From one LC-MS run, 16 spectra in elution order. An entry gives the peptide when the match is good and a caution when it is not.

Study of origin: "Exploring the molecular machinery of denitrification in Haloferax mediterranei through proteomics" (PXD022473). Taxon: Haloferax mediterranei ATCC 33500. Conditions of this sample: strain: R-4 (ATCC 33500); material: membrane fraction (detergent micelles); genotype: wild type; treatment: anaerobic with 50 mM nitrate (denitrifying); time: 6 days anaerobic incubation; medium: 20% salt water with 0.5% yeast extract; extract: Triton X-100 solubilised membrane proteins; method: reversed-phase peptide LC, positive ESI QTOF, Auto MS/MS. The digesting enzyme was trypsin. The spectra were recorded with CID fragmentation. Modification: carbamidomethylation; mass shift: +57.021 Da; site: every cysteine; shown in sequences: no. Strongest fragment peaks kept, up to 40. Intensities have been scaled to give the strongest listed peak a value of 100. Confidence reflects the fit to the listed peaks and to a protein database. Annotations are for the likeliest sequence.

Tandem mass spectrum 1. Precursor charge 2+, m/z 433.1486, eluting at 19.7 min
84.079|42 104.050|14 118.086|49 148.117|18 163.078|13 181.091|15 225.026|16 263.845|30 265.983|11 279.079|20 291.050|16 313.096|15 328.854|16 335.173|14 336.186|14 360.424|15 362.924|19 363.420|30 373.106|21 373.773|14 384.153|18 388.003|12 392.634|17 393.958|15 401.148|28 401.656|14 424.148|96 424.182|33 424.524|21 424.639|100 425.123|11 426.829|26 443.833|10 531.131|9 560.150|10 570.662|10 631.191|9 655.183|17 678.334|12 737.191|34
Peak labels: none made
Rank 1: unidentified

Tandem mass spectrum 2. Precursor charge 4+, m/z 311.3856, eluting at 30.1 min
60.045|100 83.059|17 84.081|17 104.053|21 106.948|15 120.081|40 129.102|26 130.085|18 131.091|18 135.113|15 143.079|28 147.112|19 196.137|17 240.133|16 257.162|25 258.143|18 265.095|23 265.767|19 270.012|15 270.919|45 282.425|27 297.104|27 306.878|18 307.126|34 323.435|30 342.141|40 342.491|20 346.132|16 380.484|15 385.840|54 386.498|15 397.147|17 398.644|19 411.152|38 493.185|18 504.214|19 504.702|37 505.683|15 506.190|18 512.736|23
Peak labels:
- y1, 147.112
- y8^2, 512.736
- y9^3, 385.840
- b7^2, 411.152
- y1-18, 129.102
- y1-17, 130.085
- y2-18, 257.162
- y2-17, 258.143
- y8-17^2, 504.214
- a1, 60.045
- precursor-17^4, 307.126
- K-17 immonium, 84.081
- M immonium, 104.053
- F immonium, 120.081
Rank 1: SMHQGIEFQK + a calcium ion in place of two protons (+37.947 Da) (site open) (40%)

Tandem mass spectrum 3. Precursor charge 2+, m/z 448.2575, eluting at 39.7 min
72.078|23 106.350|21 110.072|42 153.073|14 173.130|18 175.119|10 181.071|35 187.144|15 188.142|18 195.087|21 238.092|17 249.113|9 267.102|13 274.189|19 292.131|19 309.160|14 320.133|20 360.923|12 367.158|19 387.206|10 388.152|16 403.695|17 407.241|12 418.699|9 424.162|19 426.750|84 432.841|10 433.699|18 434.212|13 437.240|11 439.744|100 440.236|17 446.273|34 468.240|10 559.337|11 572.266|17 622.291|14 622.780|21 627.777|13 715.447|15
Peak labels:
- y1, 175.119
- y4, 446.273
- y7, 715.447
- b1, 181.071
- b2, 238.092
- precursor-17^2, 439.744
- V immonium, 72.078
- H immonium, 110.072
Rank 1: [Carbamyl]-HGVIGLTR (85%)

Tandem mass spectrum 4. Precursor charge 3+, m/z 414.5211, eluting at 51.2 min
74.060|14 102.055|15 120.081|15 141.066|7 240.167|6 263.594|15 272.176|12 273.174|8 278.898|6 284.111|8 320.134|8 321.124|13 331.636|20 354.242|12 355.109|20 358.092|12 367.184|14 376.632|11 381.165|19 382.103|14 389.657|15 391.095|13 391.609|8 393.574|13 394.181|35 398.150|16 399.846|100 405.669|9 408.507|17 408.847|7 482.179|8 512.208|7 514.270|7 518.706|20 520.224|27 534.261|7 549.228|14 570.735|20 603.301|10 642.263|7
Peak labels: none made
Rank 1: unidentified

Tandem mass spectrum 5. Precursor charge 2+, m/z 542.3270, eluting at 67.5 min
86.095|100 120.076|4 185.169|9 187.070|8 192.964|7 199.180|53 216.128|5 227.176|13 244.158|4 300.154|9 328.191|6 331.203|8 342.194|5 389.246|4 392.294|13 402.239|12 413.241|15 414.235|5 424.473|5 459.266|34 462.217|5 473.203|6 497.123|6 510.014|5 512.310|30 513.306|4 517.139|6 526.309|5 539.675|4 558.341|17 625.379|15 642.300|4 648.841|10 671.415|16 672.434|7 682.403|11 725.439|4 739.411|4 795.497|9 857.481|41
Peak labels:
- y3, 331.203
- y4, 402.239
- y5, 459.266
- y6, 558.341
- y7, 671.415
- y9, 857.481
- b2, 227.176
- b4, 413.241
- b7, 682.403
- y8-17, 725.439
- a2, 199.180
- internal-DA, 187.070
- internal-IDA, 300.154
- L/I immonium, 86.095
Rank 1: LIDALVGAVGR (99%)

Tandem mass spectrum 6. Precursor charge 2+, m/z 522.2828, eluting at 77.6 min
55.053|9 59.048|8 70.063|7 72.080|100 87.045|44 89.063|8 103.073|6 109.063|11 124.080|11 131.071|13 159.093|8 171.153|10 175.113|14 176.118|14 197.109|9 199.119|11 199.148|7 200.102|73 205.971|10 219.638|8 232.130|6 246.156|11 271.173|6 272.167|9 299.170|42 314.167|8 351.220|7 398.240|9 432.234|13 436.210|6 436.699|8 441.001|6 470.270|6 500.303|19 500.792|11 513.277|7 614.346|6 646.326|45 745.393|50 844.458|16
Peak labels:
- y2, 246.156
- y3, 432.234
- y5, 646.326
- y6, 745.393
- y7, 844.458
- b2, 200.102
- b3, 299.170
- b4, 398.240
- a3, 271.173
- precursor-18^2, 513.277
- internal-VVD, 314.167
- V immonium, 72.080
- W immonium, 159.093
Rank 1: [Carbamyl]-GVVVDVWAR (85%)

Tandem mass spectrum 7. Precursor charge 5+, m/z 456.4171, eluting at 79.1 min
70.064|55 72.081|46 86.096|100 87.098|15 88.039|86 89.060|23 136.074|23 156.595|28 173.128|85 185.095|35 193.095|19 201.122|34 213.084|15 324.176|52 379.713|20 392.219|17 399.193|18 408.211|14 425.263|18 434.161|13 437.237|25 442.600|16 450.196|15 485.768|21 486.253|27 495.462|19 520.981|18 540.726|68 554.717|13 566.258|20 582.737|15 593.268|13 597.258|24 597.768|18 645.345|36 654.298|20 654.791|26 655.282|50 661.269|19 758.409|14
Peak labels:
- y2^2, 156.595
- y3, 425.263
- y5, 645.345
- y6^2, 379.713
- y7^2, 437.237
- y8^2, 485.768
- y8^3, 324.176
- b2, 201.122
- a2, 173.128
- P immonium, 70.064
- V immonium, 72.081
- L/I immonium, 86.096
- D immonium, 88.039
- Y immonium, 136.074
- L/I immonium isotope, 87.098
Rank 1: TVVDGEQVVDLDPDIGYLHR with a calcium ion in place of two protons (+37.947 Da) (unlocalised) (40%)

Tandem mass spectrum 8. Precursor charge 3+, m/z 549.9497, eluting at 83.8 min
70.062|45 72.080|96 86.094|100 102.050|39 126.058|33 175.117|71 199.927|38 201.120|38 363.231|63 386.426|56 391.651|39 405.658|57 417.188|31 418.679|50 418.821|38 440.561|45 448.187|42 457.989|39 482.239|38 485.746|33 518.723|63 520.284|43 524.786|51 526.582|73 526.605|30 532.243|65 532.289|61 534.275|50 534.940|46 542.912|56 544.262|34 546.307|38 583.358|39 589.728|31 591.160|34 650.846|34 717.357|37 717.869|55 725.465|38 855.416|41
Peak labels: none made
Rank 1: no peptide assigned

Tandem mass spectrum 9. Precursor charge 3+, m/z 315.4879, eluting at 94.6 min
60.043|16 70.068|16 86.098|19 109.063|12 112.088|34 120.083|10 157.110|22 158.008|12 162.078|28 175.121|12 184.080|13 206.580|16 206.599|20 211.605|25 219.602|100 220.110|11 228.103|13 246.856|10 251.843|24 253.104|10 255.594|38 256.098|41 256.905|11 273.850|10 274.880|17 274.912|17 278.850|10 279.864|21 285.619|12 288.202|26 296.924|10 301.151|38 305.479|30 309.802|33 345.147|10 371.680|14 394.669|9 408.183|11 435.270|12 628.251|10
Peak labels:
- y1, 175.121
- y2, 288.202
- y3, 435.270
- y5^2, 345.147
- y1-18, 157.110
- L/I immonium, 86.098
- R-17 immonium, 112.088
- F immonium, 120.083
Rank 1: VGVDTFIR, carrying a calcium ion in place of two protons (+37.947 Da) at an undetermined site (40%)

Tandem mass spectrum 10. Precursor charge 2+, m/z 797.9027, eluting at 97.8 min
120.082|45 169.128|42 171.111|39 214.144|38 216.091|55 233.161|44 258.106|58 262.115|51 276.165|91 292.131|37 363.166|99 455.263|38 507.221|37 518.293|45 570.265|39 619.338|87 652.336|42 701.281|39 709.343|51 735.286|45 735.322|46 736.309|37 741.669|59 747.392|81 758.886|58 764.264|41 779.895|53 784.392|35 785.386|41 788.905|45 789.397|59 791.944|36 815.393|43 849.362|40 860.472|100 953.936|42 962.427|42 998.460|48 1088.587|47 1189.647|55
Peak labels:
- y2, 276.165
- y4, 518.293
- y5, 619.338
- y6, 747.392
- y7, 860.472
- y9, 1088.587
- y10, 1189.647
- y11^2, 652.336
- b2, 292.131
- b4, 507.221
- b6, 735.322
- precursor-18^2, 788.905
- precursor-17^2, 789.397
- internal-FN, 262.115
- internal-FNT, 363.166
- F immonium, 120.082
Rank 1: [Carbamyl]-TFNTDLLQTLETR (80%)

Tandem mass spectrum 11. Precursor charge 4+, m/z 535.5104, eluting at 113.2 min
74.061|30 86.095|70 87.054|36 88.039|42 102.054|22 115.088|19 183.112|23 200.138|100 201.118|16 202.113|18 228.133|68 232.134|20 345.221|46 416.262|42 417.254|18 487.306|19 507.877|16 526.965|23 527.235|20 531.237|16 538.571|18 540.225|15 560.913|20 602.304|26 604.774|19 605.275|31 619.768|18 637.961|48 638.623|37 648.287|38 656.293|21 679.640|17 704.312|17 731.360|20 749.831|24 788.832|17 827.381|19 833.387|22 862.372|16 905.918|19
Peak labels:
- y2, 232.134
- y3, 345.221
- y4, 416.262
- y7, 731.360
- y14^2, 749.831
- y18^2, 905.918
- b2, 228.133
- y16-17^2, 833.387
- a1, 87.054
- a2, 200.138
- L/I immonium, 86.095
- D immonium, 88.039
- E immonium, 102.054
Rank 1: NITGAAIVSDLDSIEDAALGR plus a calcium ion in place of two protons (+37.947 Da), site not determined (40%)

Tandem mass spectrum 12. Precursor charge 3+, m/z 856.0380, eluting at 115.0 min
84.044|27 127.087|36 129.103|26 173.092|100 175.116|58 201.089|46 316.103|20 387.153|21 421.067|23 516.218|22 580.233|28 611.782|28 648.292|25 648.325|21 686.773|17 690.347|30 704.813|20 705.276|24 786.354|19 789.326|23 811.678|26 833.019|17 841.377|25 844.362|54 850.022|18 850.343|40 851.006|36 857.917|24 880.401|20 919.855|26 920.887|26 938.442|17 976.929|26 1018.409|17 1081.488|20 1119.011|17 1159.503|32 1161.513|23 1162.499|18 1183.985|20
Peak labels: none made
Rank 1: unidentified

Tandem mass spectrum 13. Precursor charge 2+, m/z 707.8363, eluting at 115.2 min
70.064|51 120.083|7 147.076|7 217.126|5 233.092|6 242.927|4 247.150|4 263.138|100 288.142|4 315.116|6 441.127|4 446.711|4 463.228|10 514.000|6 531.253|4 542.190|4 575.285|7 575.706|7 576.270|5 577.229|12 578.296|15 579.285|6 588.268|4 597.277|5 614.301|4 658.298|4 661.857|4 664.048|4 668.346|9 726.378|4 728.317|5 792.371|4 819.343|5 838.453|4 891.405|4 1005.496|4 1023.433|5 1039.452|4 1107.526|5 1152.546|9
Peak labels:
- y2, 263.138
- y5, 578.296
- y7, 838.453
- b2, 233.092
- b5, 577.229
- b10, 1152.546
- b8-17, 891.405
- P immonium, 70.064
- F immonium, 120.083
Rank 1: MTTNEIFAPFPF (40%)

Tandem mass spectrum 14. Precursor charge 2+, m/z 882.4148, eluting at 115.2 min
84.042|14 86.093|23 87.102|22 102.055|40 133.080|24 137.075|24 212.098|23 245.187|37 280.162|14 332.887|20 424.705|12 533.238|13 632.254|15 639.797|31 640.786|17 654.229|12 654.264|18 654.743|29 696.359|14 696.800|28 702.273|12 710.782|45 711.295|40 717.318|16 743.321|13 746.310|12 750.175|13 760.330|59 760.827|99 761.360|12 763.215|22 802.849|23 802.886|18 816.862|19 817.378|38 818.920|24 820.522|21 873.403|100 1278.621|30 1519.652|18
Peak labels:
- y2, 245.187
- y11, 1278.621
- b14, 1519.652
- a1, 102.055
- precursor-18^2, 873.403
- L/I immonium, 86.093
Rank 1: EAGLDPDAIEEELVIL, carrying a calcium ion in place of two protons (+37.947 Da) at an undetermined site (40%)

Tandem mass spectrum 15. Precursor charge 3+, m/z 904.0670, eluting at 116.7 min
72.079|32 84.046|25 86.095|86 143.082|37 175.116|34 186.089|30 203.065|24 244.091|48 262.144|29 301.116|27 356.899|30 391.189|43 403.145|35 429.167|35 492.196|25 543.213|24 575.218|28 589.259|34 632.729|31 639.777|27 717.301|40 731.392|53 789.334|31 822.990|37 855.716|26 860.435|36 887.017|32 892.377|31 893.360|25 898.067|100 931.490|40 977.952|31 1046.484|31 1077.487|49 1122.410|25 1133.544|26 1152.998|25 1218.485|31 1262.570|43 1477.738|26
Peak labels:
- y1, 175.116
- y2, 262.144
- y3, 391.189
- y6, 731.392
- y7, 860.435
- y8, 931.490
- y9, 1046.484
- y10, 1133.544
- y11, 1262.570
- b2, 244.091
- b3, 301.116
- b4, 429.167
- b10, 1122.410
- b11-17, 1218.485
- precursor-18^3, 898.067
- internal-SD, 203.065
- L/I immonium, 86.095
Rank 1: QDGQEQADDIIAAAESDAENILESR, carrying a sodium ion in place of a proton (+21.982 Da) at an undetermined site (40%)

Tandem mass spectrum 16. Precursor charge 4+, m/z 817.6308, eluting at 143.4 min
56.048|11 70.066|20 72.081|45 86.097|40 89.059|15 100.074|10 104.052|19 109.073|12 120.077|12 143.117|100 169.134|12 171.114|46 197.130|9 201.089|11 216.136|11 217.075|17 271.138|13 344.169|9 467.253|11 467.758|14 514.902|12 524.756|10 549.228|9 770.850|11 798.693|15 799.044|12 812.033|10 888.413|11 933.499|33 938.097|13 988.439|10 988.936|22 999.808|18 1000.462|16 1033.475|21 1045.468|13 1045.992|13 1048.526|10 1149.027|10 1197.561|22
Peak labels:
- y8, 933.499
- y8^2, 467.253
- y9, 1048.526
- b2, 171.114
- a2, 143.117
- internal-VP-28, 169.134
- internal-VP, 197.130
- internal-GNV, 271.138
- P immonium, 70.066
- V immonium, 72.081
- L/I immonium, 86.097
- M immonium, 104.052
Rank 1: AVTDAFGNVPSEFLDVGFALMDPVENFVTK with a calcium ion in place of two protons (+37.947 Da); the site is not settled (40%)